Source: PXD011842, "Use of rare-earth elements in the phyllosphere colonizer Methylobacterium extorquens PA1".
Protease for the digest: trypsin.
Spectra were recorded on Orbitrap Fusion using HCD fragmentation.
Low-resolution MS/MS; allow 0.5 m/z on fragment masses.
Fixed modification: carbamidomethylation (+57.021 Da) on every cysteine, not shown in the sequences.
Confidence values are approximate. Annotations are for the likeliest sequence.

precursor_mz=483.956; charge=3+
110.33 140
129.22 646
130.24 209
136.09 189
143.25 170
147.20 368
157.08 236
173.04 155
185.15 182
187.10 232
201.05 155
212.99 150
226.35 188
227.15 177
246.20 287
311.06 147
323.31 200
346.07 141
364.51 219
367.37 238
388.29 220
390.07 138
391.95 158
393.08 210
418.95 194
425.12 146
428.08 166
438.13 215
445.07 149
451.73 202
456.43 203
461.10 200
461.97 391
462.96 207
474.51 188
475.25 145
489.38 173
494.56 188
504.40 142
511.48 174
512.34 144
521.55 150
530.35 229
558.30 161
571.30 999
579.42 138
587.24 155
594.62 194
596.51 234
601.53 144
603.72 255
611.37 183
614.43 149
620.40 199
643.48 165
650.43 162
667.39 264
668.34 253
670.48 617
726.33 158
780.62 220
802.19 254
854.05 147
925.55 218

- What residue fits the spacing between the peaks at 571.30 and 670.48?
  Gap 99.18: valine (V), residue mass 99.07.

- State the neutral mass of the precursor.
  Evaluating 3 × (m/z − 1.00728) gives 1448.846 Da.

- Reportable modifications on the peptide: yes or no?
  No, none.

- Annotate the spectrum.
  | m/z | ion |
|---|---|
| 129.22 | a1 or y1-H2O |
| 147.20 | y1 |
| 388.29 | y3 |
| 418.95 | b8-H2O++ |
| 428.08 | b8++ |
| 456.43 | b4 |
| 571.30 | b5 |
| 579.42 | y5-NH3 or b11-H2O++ |
| 596.51 | y5 |
| 670.48 | b6 |
| 780.62 | y7 |
| 925.55 | b9 |

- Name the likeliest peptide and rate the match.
  1. RVEADVLAAHLKK | secure, 99%

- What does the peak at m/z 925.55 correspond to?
  The ion b9 gives the peak at m/z 925.55; it corresponds to the first 9 residues (RVEADVLAA), charge 1+.

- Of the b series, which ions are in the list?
  b4, b5, b6, b8 and b9.